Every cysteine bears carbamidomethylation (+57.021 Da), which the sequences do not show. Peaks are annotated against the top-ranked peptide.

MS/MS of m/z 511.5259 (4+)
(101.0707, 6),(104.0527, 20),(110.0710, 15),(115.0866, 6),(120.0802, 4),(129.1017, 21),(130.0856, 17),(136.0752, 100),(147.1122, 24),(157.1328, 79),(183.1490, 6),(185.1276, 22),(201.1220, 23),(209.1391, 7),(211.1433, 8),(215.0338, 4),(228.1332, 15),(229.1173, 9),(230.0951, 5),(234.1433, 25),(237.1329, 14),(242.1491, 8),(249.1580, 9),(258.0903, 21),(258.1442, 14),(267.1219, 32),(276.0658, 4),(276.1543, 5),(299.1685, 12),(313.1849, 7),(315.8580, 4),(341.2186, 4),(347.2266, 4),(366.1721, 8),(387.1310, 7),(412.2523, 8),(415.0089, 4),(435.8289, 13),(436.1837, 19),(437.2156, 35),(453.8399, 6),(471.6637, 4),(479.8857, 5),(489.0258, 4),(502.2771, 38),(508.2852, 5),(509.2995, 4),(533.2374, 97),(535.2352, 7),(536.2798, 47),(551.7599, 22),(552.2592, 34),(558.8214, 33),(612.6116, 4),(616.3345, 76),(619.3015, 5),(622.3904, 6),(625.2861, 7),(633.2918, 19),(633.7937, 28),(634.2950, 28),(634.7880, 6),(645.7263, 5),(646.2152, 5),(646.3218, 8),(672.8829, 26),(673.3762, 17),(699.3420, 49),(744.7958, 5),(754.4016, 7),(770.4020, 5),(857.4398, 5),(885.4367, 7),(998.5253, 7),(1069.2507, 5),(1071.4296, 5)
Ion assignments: 147.1122 [y1 +K], 234.1433 [y2 +S], 347.2266 [y3 +L], 502.2771 [y9^2+], 558.8214 [y10^2+ +I], 616.3345 [y11^2+ +D], 754.4016 [y13^2+ +YI], 237.1329 [b2 +HV], 366.1721 [b3 +E], 437.2156 [b4 +A], 536.2798 [b5 +V], 699.3420 [b6 +Y], 129.1017 [y1-H2O], 130.0856 [y1-NH3], 209.1391 [a2], 508.2852 [a5], 157.1328 [internal-IA-CO], 185.1276 [internal-IA], 201.1220 [internal-LS], 228.1332 [internal-QV], 229.1173 [internal-VE], 341.2186 [internal-QVL], 101.0707 [imm Q], 110.0710 [imm H], 136.0752 [imm Y]
Best hit: HVEAVYIDIADRSQVLSK
Est. probability: 0.99
Other contenders: nothing close
Chemical formula: C90H147N25O29
Share of listed intensity explained: 53%
Protein match: Phosphatidylinositol transfer protein alpha isoform (PITPNA, Q00169)
Protein positions: 135-152
Taxon: Homo sapiens
Measured neutral mass: 2042.074 Da

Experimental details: The sample was sourced from Homo sapiens. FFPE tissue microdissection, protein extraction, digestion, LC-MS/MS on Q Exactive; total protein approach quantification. Recorded for this sample: material: colorectal tissue, microdissected cells (FFPE); clinical group: normal mucosa. The enzyme used for digestion was trypsin. The method of fragmentation was HCD.